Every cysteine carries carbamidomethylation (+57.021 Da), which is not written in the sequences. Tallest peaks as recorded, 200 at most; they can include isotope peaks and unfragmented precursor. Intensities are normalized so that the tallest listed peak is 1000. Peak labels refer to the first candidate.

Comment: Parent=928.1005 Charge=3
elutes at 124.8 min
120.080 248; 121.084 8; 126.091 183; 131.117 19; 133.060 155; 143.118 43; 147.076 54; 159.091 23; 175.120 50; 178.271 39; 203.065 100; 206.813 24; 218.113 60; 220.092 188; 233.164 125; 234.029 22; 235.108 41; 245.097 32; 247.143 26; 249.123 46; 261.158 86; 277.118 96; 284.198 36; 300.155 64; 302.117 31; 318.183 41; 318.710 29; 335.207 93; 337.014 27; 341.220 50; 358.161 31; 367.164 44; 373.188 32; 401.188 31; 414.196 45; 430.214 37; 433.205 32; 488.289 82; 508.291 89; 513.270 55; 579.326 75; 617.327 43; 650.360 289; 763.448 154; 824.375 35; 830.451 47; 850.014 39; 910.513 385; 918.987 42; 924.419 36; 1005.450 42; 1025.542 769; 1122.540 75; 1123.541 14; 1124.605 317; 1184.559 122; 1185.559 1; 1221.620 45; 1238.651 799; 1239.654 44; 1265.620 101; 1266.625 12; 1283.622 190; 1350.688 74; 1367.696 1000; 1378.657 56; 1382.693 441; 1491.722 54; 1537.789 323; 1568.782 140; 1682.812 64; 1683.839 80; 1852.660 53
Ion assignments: 133.060 (y1 +N), 220.092 (y2 +S), 367.164 (y3 +F), 261.158 (b2 +LF), 1184.559 (b11), 1283.622 (b12 +V), 1382.693 (b13 +V), 1568.782 (b14 +W), 1682.812 (b15 +N), 203.065 (y2-NH3), 1265.620 (b12-H2O), 233.164 (a2), 300.155 (LEG internal), 302.117 (GPM[+15.9949] internal), 358.161 (DEL internal), 433.205 (GVFE internal), 120.080 (imm F), 159.091 (imm W), 121.084 (imm F 13C), 1185.559 (b11 13C), 1266.625 (b12-H2O 13C)
Peptide: LFADELEGAHTVVWNGPM[+15.9949]GVFEFSN (0.90)
Modifications: oxidation on M18 | Mass error: +1.9 ppm | Bond coverage: 9 of 24 | Precursor neutral mass: 2781.280 Da | Stretches of unproven order: L1-F2, A3-T11, G16-E22

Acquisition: Derived from Staphylococcus aureus. Digest: trypsin. The mass spectrometer used for acquisition was Orbitrap Fusion Lumos.